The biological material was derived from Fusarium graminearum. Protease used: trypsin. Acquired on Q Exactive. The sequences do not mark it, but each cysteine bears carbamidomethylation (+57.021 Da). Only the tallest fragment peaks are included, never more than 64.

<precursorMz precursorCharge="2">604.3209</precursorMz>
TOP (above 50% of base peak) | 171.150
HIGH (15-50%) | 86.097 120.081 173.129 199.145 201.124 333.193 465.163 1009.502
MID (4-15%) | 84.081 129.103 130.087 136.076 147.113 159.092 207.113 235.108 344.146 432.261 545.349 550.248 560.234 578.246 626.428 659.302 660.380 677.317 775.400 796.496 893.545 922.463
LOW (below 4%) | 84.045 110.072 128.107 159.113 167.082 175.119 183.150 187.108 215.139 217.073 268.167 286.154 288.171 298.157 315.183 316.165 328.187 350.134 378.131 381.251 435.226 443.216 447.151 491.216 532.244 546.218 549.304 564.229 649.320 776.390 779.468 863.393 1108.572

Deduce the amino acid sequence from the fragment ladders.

Neutral mass 1206.627 Da (precursor m/z 604.3209, 2+).

y series | from C-terminus | start H2O + H+ (19.018):
y1 147.113: +128.095 = K
y2 333.193: +186.080 = W
y3 432.261: +99.068 = V
y4 545.349: +113.088 = L/I
y5 660.380: +115.031 = D
y6 775.400: +115.020 = D
y7 922.463: +147.063 = F
y8 1009.502: +87.039 = S
y9 1108.572: +99.070 = V
Last y ion to whole peptide (MH+): 99.06 = V

b fragments, read from the N-terminus, starting with one proton (1.007):
b2 199.145: +198.138 = a gap consistent with V + V
b? 776.390: +577.245 = a gap, left open
End of the b ladder to MH+ - H2O: 413.23 = a gap, left open

VVSFDDIVWK is the matched peptide, and its calculated mass is 1206.628 Da. These steps cannot tell L from I.

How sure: confident, 99%
Labelled peaks: 84.081 imm(K-NH3); 86.097 imm(L/I); 120.081 imm(F); 129.103 y1-H2O; 130.087 y1-NH3; 147.113 y1; 159.092 imm(W); 159.113 internal VS-CO; 171.150 a2; 187.108 internal VS; 199.145 b2; 207.113 internal SF-CO; 235.108 internal SF; 268.167 b3-H2O; 286.154 internal VW; 315.183 y2-H2O; 316.165 y2-NH3; 328.187 internal DIV; 333.193 y2; 344.146 internal DDI; 350.134 internal SFD; 378.131 internal FDD; 432.261 y3; 443.216 internal DDIV; 465.163 internal SFDD; 491.216 internal FDDI; 545.349 y4; 660.380 y5; 775.400 y6; 776.390 b7; 922.463 y7; 1009.502 y8; 1108.572 y9